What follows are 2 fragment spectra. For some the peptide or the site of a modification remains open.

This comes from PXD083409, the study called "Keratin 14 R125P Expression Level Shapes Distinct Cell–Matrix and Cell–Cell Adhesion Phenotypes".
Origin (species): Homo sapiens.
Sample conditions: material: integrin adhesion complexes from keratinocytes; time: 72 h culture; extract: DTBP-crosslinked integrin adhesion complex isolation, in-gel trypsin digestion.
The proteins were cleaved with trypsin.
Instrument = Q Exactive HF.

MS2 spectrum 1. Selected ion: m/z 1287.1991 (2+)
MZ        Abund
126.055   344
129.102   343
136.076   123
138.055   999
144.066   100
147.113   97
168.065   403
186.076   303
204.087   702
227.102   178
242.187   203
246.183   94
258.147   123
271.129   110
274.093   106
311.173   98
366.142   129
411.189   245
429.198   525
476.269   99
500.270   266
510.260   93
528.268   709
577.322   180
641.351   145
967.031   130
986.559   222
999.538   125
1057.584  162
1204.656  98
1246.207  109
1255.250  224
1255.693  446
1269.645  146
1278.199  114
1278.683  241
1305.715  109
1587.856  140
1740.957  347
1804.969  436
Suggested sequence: (ac)-VETGVLKPGM(ox)VVTFAPVNVTTEVK (70%); (ac)-VETGVLKP(ox)GMVVTFAPVNVTTEVK (20%)
The fragments leave the site open.
Peak labels, taking the likeliest candidate: b5 at 528.27 | b4 at 429.20 | y17 at 1804.97 | y17-CH4SO at 1740.96 | y1-H2O at 129.10 | a5 at 500.27 | b4-H2O at 411.19 | precursor-NH3^2+ at 1278.68 | y9 at 986.56 | internal LK at 242.19 | y5 at 577.32 | y10 at 1057.58 | b6 at 641.35 | b15 at 1587.86 | y18^2+ at 967.03 | internal TGV at 258.15 | precursor-H2O^2+ at 1278.20 | b2 at 271.13 | y12 at 1305.72 | y4 at 476.27 | internal PVN at 311.17 | y11 at 1204.66 | y1 at 147.11 | y2 at 246.18 | b5-H2O at 510.26

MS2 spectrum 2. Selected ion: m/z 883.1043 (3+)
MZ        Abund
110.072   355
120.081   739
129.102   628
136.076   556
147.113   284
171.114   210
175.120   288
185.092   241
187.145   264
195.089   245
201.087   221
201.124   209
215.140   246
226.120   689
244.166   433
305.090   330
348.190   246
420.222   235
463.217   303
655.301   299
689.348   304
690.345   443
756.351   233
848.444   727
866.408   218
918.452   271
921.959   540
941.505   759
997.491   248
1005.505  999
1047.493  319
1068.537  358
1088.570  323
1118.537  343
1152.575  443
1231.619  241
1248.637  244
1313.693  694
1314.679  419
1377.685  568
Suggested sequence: GHNGW(kyn)VTQIATTPQFPDM(ox)ILSASR (35%)
Peak labels: y9 at 1005.51 | y9-CH4SO at 941.51 | Imm-F at 120.08 | y12-CH4SO at 1313.69 | y12 at 1377.69 | y10 at 1152.58 | b10 at 1068.54 | Imm-H at 110.07 | y12^2+ at 689.35 | b6 at 655.30 | y1 at 175.12 | b9 at 997.49 | b2 at 195.09 | y4 at 420.22 | b7 at 756.35